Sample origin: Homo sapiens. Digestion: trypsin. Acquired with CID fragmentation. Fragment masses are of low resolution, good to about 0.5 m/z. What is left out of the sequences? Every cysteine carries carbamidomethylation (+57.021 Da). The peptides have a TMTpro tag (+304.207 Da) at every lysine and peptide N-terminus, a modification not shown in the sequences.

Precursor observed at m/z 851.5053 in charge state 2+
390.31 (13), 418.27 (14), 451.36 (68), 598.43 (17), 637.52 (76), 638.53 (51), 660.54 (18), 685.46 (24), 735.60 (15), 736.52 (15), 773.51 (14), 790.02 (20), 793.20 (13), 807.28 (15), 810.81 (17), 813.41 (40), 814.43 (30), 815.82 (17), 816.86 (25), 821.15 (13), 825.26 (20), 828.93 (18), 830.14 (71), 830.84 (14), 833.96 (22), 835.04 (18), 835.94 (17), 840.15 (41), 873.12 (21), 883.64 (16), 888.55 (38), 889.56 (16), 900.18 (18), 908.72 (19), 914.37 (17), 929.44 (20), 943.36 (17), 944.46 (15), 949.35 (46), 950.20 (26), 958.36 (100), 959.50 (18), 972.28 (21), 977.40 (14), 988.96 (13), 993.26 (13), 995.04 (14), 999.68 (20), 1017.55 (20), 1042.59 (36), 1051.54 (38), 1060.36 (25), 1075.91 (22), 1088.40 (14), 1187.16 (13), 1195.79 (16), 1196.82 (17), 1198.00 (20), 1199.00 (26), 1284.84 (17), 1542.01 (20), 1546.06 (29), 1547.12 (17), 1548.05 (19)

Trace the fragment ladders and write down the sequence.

With m/z 851.5053 and charge 2+, the precursor has a neutral mass of 1700.996 Da.

y series (read from the C-terminus; start 19.018, water plus a proton):
y1 451.36: +432.34 = K(+304.21)
y2 598.43: +147.07 = F
y3 685.46: +87.03 = S
y5 929.44: +243.98 = possibly D + E, or F + P, or L/I + M, or M(+15.99) + P (order not shown)
y6 1042.59: +113.15 = L/I
y8 1284.84: +242.25 = possibly E + L/I, or N + Q (order not shown)
Interval from the last y ion to the full peptide (MH+): 417.16 = L/I with the terminal +304.21

The b series goes from the N-terminus, and its starting value is a proton (1.007):
b1 418.27: +417.26 = L/I with the terminal +304.21
b3 660.54: +242.27 = possibly E + L/I, or N + Q (order not shown)
b4 773.51: +112.97 = L/I
b5 888.55: +115.04 = D
b6 1017.55: +129.00 = E
How far from the last b ion to MH+ minus water? 666.44 = a gap that this step does not resolve

Combined: L[242.27]LDESFK. These steps give only the mass of each gap. L is written for L/I.

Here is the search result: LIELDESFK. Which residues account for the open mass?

IE weighs 242.127, for the gap of 242.27.
Total: 1700.985 Da calculated, 1700.996 Da from the precursor.

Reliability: high
Ions assigned: 451.36 is y1 +K, 598.43 is y2 +F, 685.46 is y3 +S, 929.44 is y5 +DE, 1042.59 is y6 +L, 1284.84 is y8 +IE, 418.27 is b1 +L, 660.54 is b3 +IE, 773.51 is b4 +L, 888.55 is b5 +D, 1017.55 is b6 +E, 999.68 is b6-18, 390.31 is a1, 889.56 is b5+i